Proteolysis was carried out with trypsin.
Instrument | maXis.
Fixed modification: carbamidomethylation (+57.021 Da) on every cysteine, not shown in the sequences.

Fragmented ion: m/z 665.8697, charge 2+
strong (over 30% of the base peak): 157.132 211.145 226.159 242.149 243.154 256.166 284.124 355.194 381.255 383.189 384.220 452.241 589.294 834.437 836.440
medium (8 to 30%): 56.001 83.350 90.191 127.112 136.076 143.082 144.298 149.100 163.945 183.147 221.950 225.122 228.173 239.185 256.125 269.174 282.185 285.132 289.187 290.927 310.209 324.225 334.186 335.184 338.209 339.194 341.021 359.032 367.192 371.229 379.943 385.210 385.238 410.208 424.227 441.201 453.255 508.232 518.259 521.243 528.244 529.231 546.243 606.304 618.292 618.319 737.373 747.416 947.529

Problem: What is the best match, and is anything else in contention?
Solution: AALQLPGEVYAAK
Confidence: 99%

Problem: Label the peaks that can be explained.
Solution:
imm(Y) 136.076
b2 143.082
a3 228.173
b3 256.166
int(PGE) 284.124
y3 289.187
b4-NH3 367.192
b4 384.220
y7 737.373
y8 834.437
y9 947.529

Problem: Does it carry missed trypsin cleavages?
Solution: No.

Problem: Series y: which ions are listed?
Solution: y3, y7, y8 and y9.

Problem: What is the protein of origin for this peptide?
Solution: Uncharacterized protein (CHLRE_08g370601v5, A0A2K3DH93), residues 714 to 726.